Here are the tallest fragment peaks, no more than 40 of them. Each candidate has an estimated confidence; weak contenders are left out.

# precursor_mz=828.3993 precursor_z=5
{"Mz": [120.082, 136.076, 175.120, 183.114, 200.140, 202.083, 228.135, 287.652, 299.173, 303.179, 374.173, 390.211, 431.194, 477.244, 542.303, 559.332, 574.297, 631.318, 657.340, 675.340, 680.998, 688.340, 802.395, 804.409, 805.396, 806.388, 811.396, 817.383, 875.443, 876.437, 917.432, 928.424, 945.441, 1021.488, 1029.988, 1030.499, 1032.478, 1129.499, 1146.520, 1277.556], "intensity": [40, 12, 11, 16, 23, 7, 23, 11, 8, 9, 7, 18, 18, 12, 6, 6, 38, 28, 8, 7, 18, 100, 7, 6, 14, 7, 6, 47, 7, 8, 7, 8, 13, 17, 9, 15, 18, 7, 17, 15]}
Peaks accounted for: 175.12 = y1; 303.18 = y2; 390.21 = y3; 477.24 = y4; 574.30 = y5; 287.65 = y5^2+; 631.32 = y6; 688.34 = y7; 817.38 = y8; 945.44 = y9; 1032.48 = y10; 1146.52 = y11; 1277.56 = y12; 228.14 = b2; 1029.99 = b19^2+; 928.42 = y9-NH3; 1129.50 = y11-NH3; 374.17 = b3-NH3; 431.19 = b4-NH3; 657.34 = b6-H2O; 804.41 = b7-H2O; 805.40 = b7-NH3; 875.44 = b8-H2O; 876.44 = b8-NH3; 811.40 = b15-H2O^2+; 1021.49 = b19-NH3^2+; 200.14 = a2; 202.08 = internal-SN; 299.17 = internal-ALN; 120.08 = Imm-F; 136.08 = Imm-Y
Hits:
1. QVYGLNFASKEEATTFSNAMLFALNIMNSQEGGPSSQR: good, 90%
Modifications: none
Monoisotopic mass: 4136.9572 Da
Precursor error: +0.7 ppm
Bonds covered: 14 of 37
Taxon: Homo sapiens
Measured neutral mass: 4136.960 Da

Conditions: The sample was sourced from Homo sapiens. Digestion enzyme: trypsin. The fragmentation method was HCD.